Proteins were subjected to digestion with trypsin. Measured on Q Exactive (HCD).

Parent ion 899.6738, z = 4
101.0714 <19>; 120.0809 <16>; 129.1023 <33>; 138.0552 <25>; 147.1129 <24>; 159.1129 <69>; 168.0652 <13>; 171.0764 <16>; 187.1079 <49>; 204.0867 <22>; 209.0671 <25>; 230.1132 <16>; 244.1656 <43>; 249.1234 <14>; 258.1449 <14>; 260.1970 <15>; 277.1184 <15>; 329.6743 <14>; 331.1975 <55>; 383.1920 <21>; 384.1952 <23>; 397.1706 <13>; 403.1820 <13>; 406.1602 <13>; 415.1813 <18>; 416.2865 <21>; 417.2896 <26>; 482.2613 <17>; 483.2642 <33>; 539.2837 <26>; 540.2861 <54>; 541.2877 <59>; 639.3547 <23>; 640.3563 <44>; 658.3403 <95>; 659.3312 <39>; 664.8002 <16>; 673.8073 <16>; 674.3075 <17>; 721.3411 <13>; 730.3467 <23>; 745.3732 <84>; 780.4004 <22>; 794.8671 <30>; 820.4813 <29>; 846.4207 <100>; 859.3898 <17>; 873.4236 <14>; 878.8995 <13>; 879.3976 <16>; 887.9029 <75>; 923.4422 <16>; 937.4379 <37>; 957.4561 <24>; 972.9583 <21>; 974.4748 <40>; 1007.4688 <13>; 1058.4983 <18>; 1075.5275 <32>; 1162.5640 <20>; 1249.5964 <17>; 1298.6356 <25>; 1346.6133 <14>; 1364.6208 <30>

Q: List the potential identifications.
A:
1) SVADKKEDNEETIEEGVASTVDSSTQTSPTESPK, 99%

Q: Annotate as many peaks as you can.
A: 101.0714 is imm(Q) | 129.1023 is y1-H2O | 147.1129 is y1 | 159.1129 is a2 | 187.1079 is b2 | 230.1132 is TQ internal | 244.1656 is y2 | 258.1449 is b3 | 329.6743 is y6++ | 331.1975 is y3 | 403.1820 is STVD internal | 415.1813 is EEGV internal | 658.3403 is y6 | 664.8002 is b12-H2O++ | 673.8073 is b12++ | 674.3075 is b12++ isotope | 721.3411 is b13-H2O++ | 730.3467 is b13++ | 745.3732 is y7 | 794.8671 is b14++ | 846.4207 is y8 | 859.3898 is b15++ | 873.4236 is b8 | 878.8995 is b16-H2O++ | 879.3976 is b16-NH3++ | 887.9029 is b16++ | 937.4379 is b17++ | 957.4561 is y9-NH3 | 972.9583 is b18++ | 974.4748 is y9 | 1007.4688 is b19-H2O++ | 1058.4983 is y10-NH3 | 1075.5275 is y10 | 1162.5640 is y11 | 1249.5964 is y12 | 1346.6133 is b12 | 1364.6208 is y13

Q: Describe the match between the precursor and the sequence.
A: Theoretical m/z 899.6709; mass error +3.2 ppm.

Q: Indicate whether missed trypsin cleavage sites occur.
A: 2 missed, following K5 and K6.